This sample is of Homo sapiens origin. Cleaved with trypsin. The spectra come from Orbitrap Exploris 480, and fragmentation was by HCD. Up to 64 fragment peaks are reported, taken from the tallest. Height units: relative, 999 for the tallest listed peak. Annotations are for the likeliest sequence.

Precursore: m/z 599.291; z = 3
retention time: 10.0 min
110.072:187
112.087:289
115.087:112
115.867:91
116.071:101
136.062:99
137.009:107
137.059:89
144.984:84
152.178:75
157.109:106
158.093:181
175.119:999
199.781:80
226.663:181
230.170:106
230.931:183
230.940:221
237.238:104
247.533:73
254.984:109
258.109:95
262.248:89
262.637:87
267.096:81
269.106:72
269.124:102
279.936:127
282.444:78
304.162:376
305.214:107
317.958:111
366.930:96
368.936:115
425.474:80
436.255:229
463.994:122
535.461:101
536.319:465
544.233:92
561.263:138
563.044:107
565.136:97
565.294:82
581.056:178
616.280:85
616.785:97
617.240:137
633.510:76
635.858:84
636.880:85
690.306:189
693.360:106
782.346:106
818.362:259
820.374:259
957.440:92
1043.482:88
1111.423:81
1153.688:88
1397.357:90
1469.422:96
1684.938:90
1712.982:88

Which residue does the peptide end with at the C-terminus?
The residue is arginine (R).

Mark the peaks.
175.119  y(1) +R
304.162  y(2) +E
561.263  y(4) +QE
690.306  y(5) +E
818.362  y(6) +Q
436.255  b(1) +(tmtpro)-M
565.294  b(2) +E
693.360  b(3) +Q
157.109  y(1)-H2O
158.093  y(1)-NH3
544.233  y(4)-NH3
957.440  y(7)-NH3
112.087  imm R-NH3
305.214  tag ion

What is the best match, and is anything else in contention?
* (tmtpro)-MEQERQEQEER	very high